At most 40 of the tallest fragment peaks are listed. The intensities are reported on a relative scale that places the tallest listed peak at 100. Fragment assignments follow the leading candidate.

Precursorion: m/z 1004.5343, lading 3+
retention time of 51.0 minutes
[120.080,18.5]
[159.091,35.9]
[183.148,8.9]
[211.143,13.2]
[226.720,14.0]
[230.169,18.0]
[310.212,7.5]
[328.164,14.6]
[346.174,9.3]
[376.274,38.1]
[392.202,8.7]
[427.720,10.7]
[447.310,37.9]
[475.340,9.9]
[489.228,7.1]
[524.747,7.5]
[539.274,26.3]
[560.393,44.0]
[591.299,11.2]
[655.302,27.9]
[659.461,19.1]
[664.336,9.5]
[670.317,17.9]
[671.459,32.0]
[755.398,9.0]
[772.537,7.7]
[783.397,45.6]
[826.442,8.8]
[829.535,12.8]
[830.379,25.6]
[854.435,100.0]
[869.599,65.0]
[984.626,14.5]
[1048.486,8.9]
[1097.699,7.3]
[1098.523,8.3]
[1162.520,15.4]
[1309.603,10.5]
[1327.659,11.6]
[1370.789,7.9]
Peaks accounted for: y1 +K(tmt) (376.274), y2 +A (447.310), y3 +I (560.393), y4 +V (659.461), y5 +L (772.537), y6 +P (869.599), y7 +D (984.626), y8 +L (1097.699), y11 +SAD (1370.789), b3 +(tmt)-GHD (539.274), b4 +M (670.317), b5 +L (783.397), b5++ (392.202), b6 +A (854.435), b6++ (427.720), b11 (1327.659), b11++ (664.336), b9-H2O++ (591.299), a5 (755.398), a6 (826.442), PL-CO internal (183.148), PL internal (211.143), PLV internal (310.212), PFT-H2O internal (328.164), PFT internal (346.174), immonium F (120.080), immonium W (159.091), intact tag (230.169)
Peptide call: (tmt)-GHDMLAPFTAGWQSADLDPLVIAK(tmt) (99%)
Modified residues: a TMT 6/10/11-plex tag on the N-terminus and a TMT 6/10/11-plex tag on K24
Monoisotopic mass: 3010.5992 Da
Bonds covered: 14 of 23
Neutral mass: 3010.581 Da
Residues whose order the peaks leave open: G1-D3, P7-G11, W12-Q13, S14-D16

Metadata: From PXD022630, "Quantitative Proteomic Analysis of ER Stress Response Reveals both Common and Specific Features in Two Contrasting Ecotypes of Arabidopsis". The biological source of the sample is Arabidopsis thaliana. The study compares the proteome response to endoplasmic reticulum stress, induced by tunicamycin, in seedlings of two Arabidopsis ecotypes (Col and Ler) differing in stress sensitivity, with a bzip28 bzip60 double mutant in the Col background as a further control. Untreated and treated seedlings were analysed in three biological replicates using TMT isobaric labelling, so each run holds a mix of conditions. Proteins were cut into peptides with trypsin. The measurements used Q Exactive as the mass spectrometer and HCD for fragmentation.